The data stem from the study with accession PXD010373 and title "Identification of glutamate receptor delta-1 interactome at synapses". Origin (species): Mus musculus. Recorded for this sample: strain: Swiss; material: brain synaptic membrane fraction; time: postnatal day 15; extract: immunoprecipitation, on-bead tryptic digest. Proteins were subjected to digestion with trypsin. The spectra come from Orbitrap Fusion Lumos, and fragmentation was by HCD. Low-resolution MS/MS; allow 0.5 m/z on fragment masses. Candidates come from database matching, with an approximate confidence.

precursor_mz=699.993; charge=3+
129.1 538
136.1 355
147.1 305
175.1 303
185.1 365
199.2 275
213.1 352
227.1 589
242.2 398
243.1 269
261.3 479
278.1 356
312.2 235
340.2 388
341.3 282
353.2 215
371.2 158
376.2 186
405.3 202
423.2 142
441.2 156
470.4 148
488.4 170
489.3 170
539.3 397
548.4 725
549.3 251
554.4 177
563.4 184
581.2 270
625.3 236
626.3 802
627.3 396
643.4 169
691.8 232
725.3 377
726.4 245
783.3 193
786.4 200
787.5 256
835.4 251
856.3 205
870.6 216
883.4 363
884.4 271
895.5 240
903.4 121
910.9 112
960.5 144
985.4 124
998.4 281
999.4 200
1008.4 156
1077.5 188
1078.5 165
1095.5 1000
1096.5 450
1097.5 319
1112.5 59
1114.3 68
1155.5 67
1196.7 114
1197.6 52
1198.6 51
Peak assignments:
  147.1 y1
  261.3 y2
  376.2 y3
  539.3 y4
  626.3 y5
  725.3 y6
  883.4 y8
  998.4 y9
  1095.5 y10
  548.4 y10++
  1196.7 y11
  129.1 y1-H2O
  1077.5 y10-H2O
  242.2 b3-H2O
  581.2 b6-H2O
  136.1 imm Y
  627.3 y5 isotope
  999.4 y9 isotope
  1096.5 y10 isotope
Likeliest peptide: ASTPEIMATTPDGTVSYDNK
Reliability: 99%
Molecular formula: C88H140N22O35S
Theoretical neutral mass: 2096.9572 Da
Cleavages seen: 10 of 19
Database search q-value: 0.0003
Protein: Protein furry homolog (Fry, E9Q8I9)
Taxon: Mus musculus
Observed mass: 2096.957 Da
Stretches of unproven order: A1-T9, G13-T14